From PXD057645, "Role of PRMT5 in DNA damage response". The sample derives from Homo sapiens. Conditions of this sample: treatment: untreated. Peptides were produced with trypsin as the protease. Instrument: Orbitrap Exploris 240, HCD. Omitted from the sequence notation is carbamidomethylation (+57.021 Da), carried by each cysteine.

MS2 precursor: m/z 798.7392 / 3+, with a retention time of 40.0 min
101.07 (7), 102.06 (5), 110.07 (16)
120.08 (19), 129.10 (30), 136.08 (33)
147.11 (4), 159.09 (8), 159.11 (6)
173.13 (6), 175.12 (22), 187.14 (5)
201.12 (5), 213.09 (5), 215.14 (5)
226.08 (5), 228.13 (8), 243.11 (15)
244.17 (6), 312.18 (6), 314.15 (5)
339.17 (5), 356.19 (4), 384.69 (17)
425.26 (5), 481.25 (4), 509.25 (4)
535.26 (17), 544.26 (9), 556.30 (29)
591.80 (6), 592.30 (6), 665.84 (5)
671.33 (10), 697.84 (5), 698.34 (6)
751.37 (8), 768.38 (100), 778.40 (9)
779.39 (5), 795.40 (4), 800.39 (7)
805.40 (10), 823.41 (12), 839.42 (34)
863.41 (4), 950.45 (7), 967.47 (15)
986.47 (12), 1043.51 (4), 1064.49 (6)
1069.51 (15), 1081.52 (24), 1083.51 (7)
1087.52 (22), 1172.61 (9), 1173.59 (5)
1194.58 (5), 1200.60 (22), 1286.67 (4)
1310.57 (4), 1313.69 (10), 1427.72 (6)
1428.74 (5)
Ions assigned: y6 = 768.38 | y7 = 839.42 | immonium Y = 136.08 | y4 = 556.30 | y9 = 1081.52 | b8 = 1087.52 | y1 = 175.12 | b9 = 1200.60 | immonium F = 120.08 | y6++ = 384.69 | b8-H2O++ = 535.26 | immonium H = 110.07 | internal NQ = 243.11 | b8-H2O = 1069.51 | y8 = 967.47 | b6 = 823.41 | b7 = 986.47 | b6-H2O = 805.40 | y5 = 671.33 | b10 = 1313.69 | b12++ = 778.40 | b8++ = 544.26 | internal LN = 228.13 | y8-NH3 = 950.45 | immonium Q = 101.07 | y2 = 312.18 | b11 = 1427.72 | b9-H2O++ isotope = 592.30 | b9-H2O++ = 591.80 | y9-NH3 = 1064.49 | internal NQA = 314.15 | a1 = 102.06 | internal TL = 215.14 | internal PD = 213.09 | internal TL-CO = 187.14 | y3 = 425.26 | internal LNQ = 356.19
Proposed peptide: EFVRQYYTLLNQAPDMLHR
Estimated probability: 99%
Modifications: none | Formula: C108H164N30O30S | Precursor error: +0.3 ppm | Share of listed intensity explained: 76% | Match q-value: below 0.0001 | From protein: Ras GTPase-activating protein-binding protein 1 (G3BP1, Q13283) | Protein positions: 14-32 | Protein's organism: Homo sapiens | Neutral mass: 2393.196 Da